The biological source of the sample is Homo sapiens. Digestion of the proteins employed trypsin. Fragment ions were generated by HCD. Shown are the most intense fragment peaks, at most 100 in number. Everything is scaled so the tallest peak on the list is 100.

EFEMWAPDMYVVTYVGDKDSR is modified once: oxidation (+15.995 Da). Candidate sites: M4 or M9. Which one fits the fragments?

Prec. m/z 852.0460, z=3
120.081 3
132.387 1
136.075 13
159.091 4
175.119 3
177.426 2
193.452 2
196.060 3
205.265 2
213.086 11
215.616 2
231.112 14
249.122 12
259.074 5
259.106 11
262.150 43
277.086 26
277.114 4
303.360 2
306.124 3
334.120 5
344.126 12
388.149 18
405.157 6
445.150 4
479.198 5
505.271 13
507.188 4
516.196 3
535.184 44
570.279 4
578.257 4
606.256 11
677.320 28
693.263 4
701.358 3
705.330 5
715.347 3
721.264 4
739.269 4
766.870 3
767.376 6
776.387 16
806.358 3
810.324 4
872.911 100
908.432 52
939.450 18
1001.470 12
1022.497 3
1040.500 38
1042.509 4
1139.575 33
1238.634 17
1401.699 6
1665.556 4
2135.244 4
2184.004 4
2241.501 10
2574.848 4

EFEM(ox)WAPDMYVVTYVGDKDSR, with M4 as the site. The ion evidence from y15++ at 872.911, y16++ at 908.432 and y17++ at 1001.470 matches a modified M4 and not a modification on M9.

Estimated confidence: secure
Labelled peaks:
872.911  y15++
908.432  y16++
535.184  b4-H2O
262.150  y2
1040.500  y9
1139.575  y10
677.320  y6
277.086  int EM(ox)
388.149  b3-H2O
939.450  y8
1238.634  y11
776.387  y7
505.271  y4
136.075  imm. Y
249.122  a2
1001.470  y17++
344.126  int PDM
259.106  b2-H2O
213.086  int PD
606.256  int PDMYV
767.376  y13++ iso1
1401.699  y12
405.157  int M(ox)WA
705.330  int PDMYVV
259.074  int EM(ox)-H2O
334.120  int M(ox)W
159.091  imm. W
507.188  int PDMY
739.269  b5
721.264  b5-H2O
277.114  b2
570.279  y10++
120.081  imm. F
1022.497  y9-H2O
766.870  y13++
175.119  y1
306.124  int M(ox)W-CO
701.358  y12++